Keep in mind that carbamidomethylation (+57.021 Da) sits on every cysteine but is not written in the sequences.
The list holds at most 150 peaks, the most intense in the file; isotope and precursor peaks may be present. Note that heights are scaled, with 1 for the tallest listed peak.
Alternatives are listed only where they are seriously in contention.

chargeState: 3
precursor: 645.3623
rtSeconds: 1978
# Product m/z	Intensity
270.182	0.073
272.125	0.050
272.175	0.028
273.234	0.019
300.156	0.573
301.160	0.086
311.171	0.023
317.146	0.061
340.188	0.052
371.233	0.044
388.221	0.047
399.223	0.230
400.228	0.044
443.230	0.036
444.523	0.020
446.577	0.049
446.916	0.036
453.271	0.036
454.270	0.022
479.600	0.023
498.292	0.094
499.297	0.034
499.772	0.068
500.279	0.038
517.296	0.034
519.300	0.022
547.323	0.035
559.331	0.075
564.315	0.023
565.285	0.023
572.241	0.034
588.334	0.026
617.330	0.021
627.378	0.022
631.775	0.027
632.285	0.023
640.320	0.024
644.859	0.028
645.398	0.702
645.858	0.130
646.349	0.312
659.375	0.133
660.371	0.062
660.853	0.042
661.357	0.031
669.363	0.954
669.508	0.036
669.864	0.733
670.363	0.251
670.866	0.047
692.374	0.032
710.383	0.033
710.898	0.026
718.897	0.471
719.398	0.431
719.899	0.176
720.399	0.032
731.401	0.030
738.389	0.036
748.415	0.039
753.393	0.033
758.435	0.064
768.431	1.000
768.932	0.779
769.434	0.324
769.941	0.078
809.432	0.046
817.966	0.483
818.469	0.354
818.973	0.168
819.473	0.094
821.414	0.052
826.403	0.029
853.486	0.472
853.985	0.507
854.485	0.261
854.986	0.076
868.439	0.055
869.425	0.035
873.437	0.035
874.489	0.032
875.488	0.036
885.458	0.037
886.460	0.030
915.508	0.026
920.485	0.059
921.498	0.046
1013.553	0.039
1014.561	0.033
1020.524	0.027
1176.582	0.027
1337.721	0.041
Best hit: DLAVVVPLELPNDEVRR
Estimated confidence: almost certain, 99%
Also possible: none
Mass error: +0.9 ppm; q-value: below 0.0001; Source protein: Phenylalanine--tRNA ligase beta subunit (pheT, Q1D6D9); Precursor neutral mass: 1933.065 Da; Stretches of unproven order: D1-L2, P7-E9, P11-D13, E14-R17
Peak identities:
| m/z | ion |
|---|---|
| 270.182 | internal AVV |
| 300.156 | b3 |
| 301.160 | b3 isotope |
| 340.188 | internal PLE |
| 399.223 | b4 |
| 400.228 | b4 isotope |
| 443.230 | y7++ |
| 453.271 | internal PLEL |
| 454.270 | internal PLEL isotope |
| 498.292 | b5 |
| 499.297 | b5 isotope |
| 499.772 | y8++ |
| 559.331 | y4 |
| 660.853 | y11-NH3++ |
| 661.357 | y11-NH3++ isotope |
| 669.363 | y11++ |
| 669.864 | y11++ isotope |
| 670.363 | y11++ 2nd isotope |
| 670.866 | y11++ 3rd isotope |
| 710.383 | y12-NH3++ |
| 718.897 | y12++ |
| 719.398 | y12++ isotope |
| 719.899 | y12++ 2nd isotope |
| 720.399 | y12++ 3rd isotope |
| 768.431 | y13++ |
| 768.932 | y13++ isotope |
| 769.434 | y13++ 2nd isotope |
| 769.941 | y13++ 3rd isotope |
| 817.966 | y14++ |
| 818.469 | y14++ isotope |
| 818.973 | y14++ 2nd isotope |
| 819.473 | y14++ 3rd isotope |
| 853.486 | y15++ |
| 853.985 | y15++ isotope |
| 854.485 | y15++ 2nd isotope |
| 854.986 | y15++ 3rd isotope |
| 885.458 | y7 |
| 886.460 | y7 isotope |
| 1337.721 | y11 |

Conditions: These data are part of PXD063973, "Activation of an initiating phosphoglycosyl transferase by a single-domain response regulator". Taxon: Myxococcus xanthus DK 1622. Sample conditions: strain: DK1622 background; material: cells. The peptides result from digestion with trypsin. The instrument was Orbitrap Exploris 480, and the fragmentation method was HCD.